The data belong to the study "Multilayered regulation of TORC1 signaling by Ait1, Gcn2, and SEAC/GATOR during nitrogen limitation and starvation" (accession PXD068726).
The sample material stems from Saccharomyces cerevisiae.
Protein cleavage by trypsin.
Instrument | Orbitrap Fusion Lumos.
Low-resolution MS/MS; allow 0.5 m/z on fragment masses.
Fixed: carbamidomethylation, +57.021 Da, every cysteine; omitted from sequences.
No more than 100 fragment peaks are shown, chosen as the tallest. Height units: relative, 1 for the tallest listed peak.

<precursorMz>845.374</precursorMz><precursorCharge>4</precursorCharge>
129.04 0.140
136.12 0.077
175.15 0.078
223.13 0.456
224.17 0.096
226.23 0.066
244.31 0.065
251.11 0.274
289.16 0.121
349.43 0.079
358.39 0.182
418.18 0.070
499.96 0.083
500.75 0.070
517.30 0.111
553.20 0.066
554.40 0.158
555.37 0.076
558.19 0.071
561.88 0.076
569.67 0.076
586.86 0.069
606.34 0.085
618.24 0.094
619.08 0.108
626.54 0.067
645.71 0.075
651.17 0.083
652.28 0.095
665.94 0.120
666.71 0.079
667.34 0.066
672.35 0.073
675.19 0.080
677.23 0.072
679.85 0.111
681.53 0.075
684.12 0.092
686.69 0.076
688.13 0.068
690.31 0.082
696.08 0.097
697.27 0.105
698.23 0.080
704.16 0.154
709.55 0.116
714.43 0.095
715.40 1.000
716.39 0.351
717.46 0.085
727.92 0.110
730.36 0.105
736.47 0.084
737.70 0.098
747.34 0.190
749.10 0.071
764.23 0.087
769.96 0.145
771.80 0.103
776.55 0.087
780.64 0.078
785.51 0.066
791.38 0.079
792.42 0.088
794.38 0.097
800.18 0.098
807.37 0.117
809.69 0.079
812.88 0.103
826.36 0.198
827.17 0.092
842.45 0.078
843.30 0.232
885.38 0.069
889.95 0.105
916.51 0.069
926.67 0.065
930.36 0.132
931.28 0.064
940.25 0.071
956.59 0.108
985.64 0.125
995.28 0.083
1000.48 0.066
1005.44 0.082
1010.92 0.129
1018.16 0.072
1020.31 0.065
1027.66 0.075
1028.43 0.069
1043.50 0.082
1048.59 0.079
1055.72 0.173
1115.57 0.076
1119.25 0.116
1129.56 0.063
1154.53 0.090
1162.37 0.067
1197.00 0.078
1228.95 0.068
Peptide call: HISTDFS[Phospho]DDDLEKEEHNDQSLQPTVENR (80%); else HIS[Phospho]TDFSDDDLEKEEHNDQSLQPTVENR (10%); else HIST[Phospho]DFSDDDLEKEEHNDQSLQPTVENR (10%)
Localization is not certain.
Organism: Saccharomyces cerevisiae
Observed mass: 3377.467 Da
Peak labels (top candidate): {"175.15": "y1+", "289.16": "y2+", "418.18": "y3+", "517.30": "y4+", "618.24": "y5+", "715.40": "y6+", "358.39": "y6++", "843.30": "y7+", "956.59": "y8+", "1043.50": "y9+", "251.11": "b2+", "554.40": "b5+", "792.42": "b13++", "885.38": "b8-H3PO4+", "1000.48": "b9-H3PO4+", "1115.57": "b10-H3PO4+", "558.19": "b10-H3PO4++", "1055.72": "b18-H3PO4++", "223.13": "a2+", "555.37": "b5+ M+1", "716.39": "y6+ M+1"}